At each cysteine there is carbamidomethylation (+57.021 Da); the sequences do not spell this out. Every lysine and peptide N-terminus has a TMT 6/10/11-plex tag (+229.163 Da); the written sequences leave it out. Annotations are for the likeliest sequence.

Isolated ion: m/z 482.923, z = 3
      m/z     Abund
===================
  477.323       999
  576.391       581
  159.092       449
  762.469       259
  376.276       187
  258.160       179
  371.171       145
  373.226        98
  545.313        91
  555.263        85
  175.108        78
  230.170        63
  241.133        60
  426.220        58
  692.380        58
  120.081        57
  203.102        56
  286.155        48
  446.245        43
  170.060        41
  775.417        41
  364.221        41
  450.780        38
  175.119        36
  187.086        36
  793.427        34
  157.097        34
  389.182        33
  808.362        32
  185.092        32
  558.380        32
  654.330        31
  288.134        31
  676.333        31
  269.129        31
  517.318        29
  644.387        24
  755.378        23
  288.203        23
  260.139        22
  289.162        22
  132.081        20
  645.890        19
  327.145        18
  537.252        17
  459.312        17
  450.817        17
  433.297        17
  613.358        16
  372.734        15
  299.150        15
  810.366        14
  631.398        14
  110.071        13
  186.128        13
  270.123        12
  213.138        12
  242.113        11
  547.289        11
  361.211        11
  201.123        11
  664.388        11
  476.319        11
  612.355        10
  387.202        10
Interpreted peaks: 175.119 (y_1 +R), 426.220 (y_4 +GGH), 555.263 (y_5 +E), 654.330 (y_6 +V), 755.378 (y_7 +T), 446.245 (b_2 +ES), 545.313 (b_3 +V), 692.380 (b_4 +F), 793.427 (b_5 +T), 537.252 (y_5-H2O), 269.129 (y_5-H2O^2), 775.417 (b_5-H2O), 517.318 (a_3), 664.388 (a_4), 110.071 (immonium H), 120.081 (immonium F), 230.170 (whole tag)
Match: ESVFTVEGGHR (fairly high)
Modified residues: only the fixed ones | Calculated mass: 1445.7466 Da | Backbone bonds with an ion: 7 of 10 | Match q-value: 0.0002 | Protein's organism: Felis catus | Precursor neutral mass: 1445.747 Da

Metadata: This one is from Felis catus. The sample: material: kidney medulla. Proteolysis: trypsin. Measured on Orbitrap Fusion Lumos.